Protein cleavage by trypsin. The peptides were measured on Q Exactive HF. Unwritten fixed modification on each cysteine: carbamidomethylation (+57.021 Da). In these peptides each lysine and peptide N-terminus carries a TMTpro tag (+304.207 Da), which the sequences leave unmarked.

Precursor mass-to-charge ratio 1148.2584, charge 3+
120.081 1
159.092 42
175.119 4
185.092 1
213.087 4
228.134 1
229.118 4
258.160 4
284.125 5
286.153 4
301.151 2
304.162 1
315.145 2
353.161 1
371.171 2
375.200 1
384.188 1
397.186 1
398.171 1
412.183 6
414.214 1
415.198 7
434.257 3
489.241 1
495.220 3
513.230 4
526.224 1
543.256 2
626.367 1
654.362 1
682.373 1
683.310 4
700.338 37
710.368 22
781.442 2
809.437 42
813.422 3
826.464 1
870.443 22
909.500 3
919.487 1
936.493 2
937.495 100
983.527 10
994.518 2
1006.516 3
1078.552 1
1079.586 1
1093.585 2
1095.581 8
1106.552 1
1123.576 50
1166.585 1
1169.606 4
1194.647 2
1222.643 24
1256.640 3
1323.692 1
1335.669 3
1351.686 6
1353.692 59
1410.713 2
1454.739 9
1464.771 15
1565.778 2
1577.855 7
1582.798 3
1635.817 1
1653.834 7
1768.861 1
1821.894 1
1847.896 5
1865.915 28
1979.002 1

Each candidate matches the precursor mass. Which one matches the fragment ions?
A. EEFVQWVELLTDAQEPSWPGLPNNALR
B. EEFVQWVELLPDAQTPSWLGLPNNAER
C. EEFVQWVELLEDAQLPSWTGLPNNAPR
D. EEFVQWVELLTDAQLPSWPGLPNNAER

Selected: B, EEFVQWVELLPDAQTPSWLGLPNNAER.

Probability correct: 99%
Fragment assignments: F immonium at 120.08; W immonium at 159.09; y1 at 175.12; int PS at 185.09; int PD at 213.09; int VQ at 228.13; int VE at 229.12; int PDA at 284.13; y2-H2O at 286.15; int AQT at 301.15; y2 at 304.16; int QW at 315.15; int PSW-H2O at 353.16; int PSW at 371.17; y3 at 375.20; int PNNA at 397.19; int PDAQ at 412.18; int VQW at 414.21; int WVE at 415.20; b1 at 434.26; y4 at 489.24; int PDAQT at 513.23; int PNNAE at 526.22; int QWVE at 543.26; int PSWLGL at 654.36; a3 at 682.37; y6-NH3 at 683.31; y6 at 700.34; b3 at 710.37; a4 at 781.44; b4 at 809.44; y7 at 813.42; y8 at 870.44; a5 at 909.50; b5-H2O at 919.49; b5 at 937.50; y9 at 983.53; a6 at 1095.58; b6-NH3 at 1106.55; b6 at 1123.58; y10 at 1169.61; a7 at 1194.65; b7 at 1222.64; y11 at 1256.64; a8 at 1323.69; y12-H2O at 1335.67; b8 at 1351.69; y12 at 1353.69; y13 at 1454.74; b9 at 1464.77; y14-NH3 at 1565.78; b10 at 1577.86; y14 at 1582.80; y15-H2O at 1635.82; y15 at 1653.83; y16 at 1768.86; y17-H2O at 1847.90; y17 at 1865.92; y18 at 1979.00